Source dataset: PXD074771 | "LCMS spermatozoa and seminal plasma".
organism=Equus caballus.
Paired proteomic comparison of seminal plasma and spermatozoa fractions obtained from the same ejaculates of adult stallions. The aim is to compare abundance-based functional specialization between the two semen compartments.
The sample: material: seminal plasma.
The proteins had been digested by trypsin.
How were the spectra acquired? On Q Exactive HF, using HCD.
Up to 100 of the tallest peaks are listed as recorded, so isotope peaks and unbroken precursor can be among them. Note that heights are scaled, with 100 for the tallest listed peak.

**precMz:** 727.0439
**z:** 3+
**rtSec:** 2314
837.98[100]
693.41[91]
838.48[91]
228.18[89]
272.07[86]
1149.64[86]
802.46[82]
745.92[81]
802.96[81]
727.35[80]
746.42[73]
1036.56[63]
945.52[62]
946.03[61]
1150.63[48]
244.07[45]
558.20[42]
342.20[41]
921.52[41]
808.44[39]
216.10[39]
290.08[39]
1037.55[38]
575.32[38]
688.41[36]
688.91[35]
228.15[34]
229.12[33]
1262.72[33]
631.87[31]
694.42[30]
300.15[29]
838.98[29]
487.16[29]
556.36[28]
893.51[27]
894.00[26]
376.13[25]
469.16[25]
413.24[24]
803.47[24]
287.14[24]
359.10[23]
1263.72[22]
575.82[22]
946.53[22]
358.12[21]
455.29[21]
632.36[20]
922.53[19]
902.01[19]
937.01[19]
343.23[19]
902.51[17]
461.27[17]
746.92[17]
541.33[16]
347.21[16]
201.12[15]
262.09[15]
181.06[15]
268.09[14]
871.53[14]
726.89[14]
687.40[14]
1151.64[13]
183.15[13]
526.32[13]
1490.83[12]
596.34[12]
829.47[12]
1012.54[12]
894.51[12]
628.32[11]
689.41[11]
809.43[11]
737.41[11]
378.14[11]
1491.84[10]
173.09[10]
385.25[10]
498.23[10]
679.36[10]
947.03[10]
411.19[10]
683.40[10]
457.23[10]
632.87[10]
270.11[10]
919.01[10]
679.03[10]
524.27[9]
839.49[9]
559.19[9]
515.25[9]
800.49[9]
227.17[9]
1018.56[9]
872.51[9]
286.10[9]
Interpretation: EC[Carbamidomethyl]SQALDLILDIDHGRPVK
Estimated confidence: very strong
Modifications: carbamidomethylation on C2 | Formula: C93H155N27O31S | Calculated monoisotopic mass: 2178.1103 Da | Precursor error: -0.2 ppm | Share of listed intensity explained: 74% | Source protein: 1-alkyl-2-acetylglycerophosphocholine esterase (PLA2G7, A0A9L0S6X4) | Position in protein: 297-315 | Protein's organism: Equus caballus | Observed mass: 2178.110 Da | Order not fixed by the main ion series: E1-C2, G15-R16, P17-K19
Annotation: internal LD-28 = 201.12; internal SQ = 216.10; internal LI = 227.17; internal LD = 229.12; a2 = 262.09; b2-18 = 272.07; internal SQA = 287.14; b2 = 290.08; internal ALD = 300.15; internal LDL = 342.20; y3 = 343.23; y6^2+ = 347.21; internal C[Carbamidomethyl]SQ-18 = 358.12; b3-18 = 359.10; internal C[Carbamidomethyl]SQ = 376.13; internal LDID = 457.23; y8^2+ = 461.27; b4-18 = 487.16; y5 = 556.36; b5-18 = 558.20; y10^2+ = 575.32; y10^2+ isotope = 575.82; y11^2+ = 631.87; y11^2+ isotope = 632.36; y11^2+ 2nd isotope = 632.87; y12^2+ = 688.41; y12^2+ isotope = 688.91; y12^2+ 2nd isotope = 689.41; y6 = 693.41; y6 isotope = 694.42; y13-17^2+ = 737.41; y13^2+ = 745.92; y13^2+ isotope = 746.42; y13^2+ 2nd isotope = 746.92; y14^2+ = 802.46; y14^2+ isotope = 802.96; y7 = 808.44; y15-17^2+ = 829.47; y15^2+ = 837.98; y15^2+ isotope = 838.48; y15^2+ 2nd isotope = 838.98; y15^2+ 3rd isotope = 839.49; y16^2+ = 902.01; y16^2+ isotope = 902.51; y8 = 921.52; y8 isotope = 922.53; y17-17^2+ = 937.01; y17^2+ = 945.52; y17^2+ isotope = 946.03; y17^2+ 2nd isotope = 946.53; y17^2+ 3rd isotope = 947.03; y9 = 1036.56; y9 isotope = 1037.55; y10 = 1149.64; y10 isotope = 1150.63; y10 2nd isotope = 1151.64; y11 = 1262.72; y11 isotope = 1263.72; y13 = 1490.83; y13 isotope = 1491.84